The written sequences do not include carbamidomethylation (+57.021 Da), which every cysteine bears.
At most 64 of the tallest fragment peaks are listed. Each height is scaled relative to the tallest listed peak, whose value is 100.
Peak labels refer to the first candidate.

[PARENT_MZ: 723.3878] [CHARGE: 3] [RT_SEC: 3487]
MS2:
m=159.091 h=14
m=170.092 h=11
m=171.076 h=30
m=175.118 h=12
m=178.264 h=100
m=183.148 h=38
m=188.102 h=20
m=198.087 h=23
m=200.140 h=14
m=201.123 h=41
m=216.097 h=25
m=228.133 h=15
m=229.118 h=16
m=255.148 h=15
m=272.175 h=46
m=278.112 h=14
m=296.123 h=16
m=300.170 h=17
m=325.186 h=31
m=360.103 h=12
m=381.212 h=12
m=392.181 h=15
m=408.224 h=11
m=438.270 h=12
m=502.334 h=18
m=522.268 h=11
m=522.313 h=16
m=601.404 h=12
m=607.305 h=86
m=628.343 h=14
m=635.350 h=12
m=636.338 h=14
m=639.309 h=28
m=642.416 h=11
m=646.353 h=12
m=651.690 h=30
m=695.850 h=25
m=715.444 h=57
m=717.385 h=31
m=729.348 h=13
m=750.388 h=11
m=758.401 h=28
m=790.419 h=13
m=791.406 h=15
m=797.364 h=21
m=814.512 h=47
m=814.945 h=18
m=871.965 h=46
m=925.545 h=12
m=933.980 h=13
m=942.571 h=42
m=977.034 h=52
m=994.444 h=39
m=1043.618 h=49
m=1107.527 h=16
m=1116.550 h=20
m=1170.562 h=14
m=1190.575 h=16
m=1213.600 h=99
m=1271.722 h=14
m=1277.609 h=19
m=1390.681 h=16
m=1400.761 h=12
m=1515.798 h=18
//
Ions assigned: {"y4+": 502.33, "y5+": 601.40, "y6+": 715.44, "y7+": 814.51, "y8+": 942.57, "y9+": 1043.62, "y9++": 522.31, "y11+": 1271.72, "y12+": 1400.76, "y13+": 1515.80, "y13++": 758.40, "y14++": 814.95, "y15++": 871.97, "y17++": 977.03, "y17+++": 651.69, "b2+": 216.10, "y8-NH3+": 925.55, "b2-H2O+": 198.09, "b3-NH3+": 296.12, "b4-H2O+": 408.22, "b5-H2O+": 522.27, "b6-H2O+": 635.35, "b6-NH3+": 636.34, "b9-H2O+": 994.44, "b10-H2O+": 1107.53, "a2+": 188.10, "prec-H2O+++": 717.39, "internal IN-CO": 200.14, "internal ID-CO": 201.12, "internal IN": 228.13, "internal ID": 229.12, "internal PIN": 325.19, "internal DED": 360.10, "internal PINI": 438.27}
Assignment: QSPINIDEDLTQVNVNLKK
Reliability: 0.99
Molecular formula: C93H158N26O33
Calculated monoisotopic mass: 2167.1485 Da
Mass error: -3.2 ppm
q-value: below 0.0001
Measured neutral mass: 2167.142 Da
Residues the ladder does not order: Q1-S2, P3-I4, D9-L10, N16-K19

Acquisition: Recorded for this sample: organism: Papio (baboon). Protease used: trypsin. Fragmentation: HCD; instrument: Orbitrap Fusion Lumos.